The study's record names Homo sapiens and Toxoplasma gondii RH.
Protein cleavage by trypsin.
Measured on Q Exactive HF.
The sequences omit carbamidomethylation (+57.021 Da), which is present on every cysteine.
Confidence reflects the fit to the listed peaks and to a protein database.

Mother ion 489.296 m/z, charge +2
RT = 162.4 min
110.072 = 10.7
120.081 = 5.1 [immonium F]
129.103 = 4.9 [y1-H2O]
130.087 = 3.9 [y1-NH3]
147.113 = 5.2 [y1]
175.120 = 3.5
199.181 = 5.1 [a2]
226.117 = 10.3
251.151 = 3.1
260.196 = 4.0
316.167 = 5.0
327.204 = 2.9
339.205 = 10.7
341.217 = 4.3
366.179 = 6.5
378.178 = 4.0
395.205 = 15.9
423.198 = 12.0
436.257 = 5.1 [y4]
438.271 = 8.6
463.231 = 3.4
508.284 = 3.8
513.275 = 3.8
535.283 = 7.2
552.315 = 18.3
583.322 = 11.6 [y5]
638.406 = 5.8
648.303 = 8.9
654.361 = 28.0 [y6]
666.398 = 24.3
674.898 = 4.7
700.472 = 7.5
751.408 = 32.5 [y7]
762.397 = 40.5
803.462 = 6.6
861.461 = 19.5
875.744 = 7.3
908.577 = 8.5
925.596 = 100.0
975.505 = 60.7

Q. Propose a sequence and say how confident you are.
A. LLPAFFAAK
Estimated confidence: 99%
Close rivals: -